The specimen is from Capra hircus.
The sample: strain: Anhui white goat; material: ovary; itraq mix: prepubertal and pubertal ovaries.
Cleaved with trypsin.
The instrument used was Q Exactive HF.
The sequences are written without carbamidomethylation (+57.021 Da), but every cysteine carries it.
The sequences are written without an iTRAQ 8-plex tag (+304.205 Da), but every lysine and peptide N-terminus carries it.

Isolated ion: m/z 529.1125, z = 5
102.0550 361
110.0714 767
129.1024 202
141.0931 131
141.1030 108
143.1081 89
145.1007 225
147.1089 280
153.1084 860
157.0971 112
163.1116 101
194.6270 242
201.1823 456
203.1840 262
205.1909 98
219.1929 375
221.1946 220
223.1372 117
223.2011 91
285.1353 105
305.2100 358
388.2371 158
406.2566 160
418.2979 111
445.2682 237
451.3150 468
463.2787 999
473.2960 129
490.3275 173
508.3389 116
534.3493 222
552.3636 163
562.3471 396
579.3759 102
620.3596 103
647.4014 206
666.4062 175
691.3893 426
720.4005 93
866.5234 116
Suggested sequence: TGVELGKPTHFTVNTK - 0.99
Modifications: only the fixed ones | Elemental formula: C98[13C]21H197N30[15N]3O33 | Calculated monoisotopic mass: 2640.5367 Da | Precursor error: -4.0 ppm | Explained intensity: 56% | Backbone bonds with an ion: 9 of 15 | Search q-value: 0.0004 | Observed mass: 2640.526 Da | Residues whose order the peaks leave open: L5-K7, P8-F11, T12-V13
Annotated peaks:
102.0550 361 imm E
110.0714 767 imm H
129.1024 202 internal GV-CO
141.0931 131 unknown
141.1030 108 unknown
143.1081 89 unknown
145.1007 225 unknown
147.1089 280 unknown
153.1084 860 unknown
157.0971 112 internal GV
163.1116 101 unknown
194.6270 242 unknown
201.1823 456 unknown
203.1840 262 unknown
205.1909 98 unknown
219.1929 375 unknown
221.1946 220 unknown
223.1372 117 unknown
223.2011 91 unknown
285.1353 105 internal HF
305.2100 358 tag ion
388.2371 158 unknown
406.2566 160 b1
418.2979 111 unknown
445.2682 237 b2-H2O
451.3150 468 y1
463.2787 999 b2
473.2960 129 unknown
490.3275 173 internal GK
508.3389 116 unknown
534.3493 222 a3
552.3636 163 y2
562.3471 396 b3
579.3759 102 unknown
620.3596 103 unknown
647.4014 206 b7^2
666.4062 175 y3
691.3893 426 b4
720.4005 93 unknown
866.5234 116 y5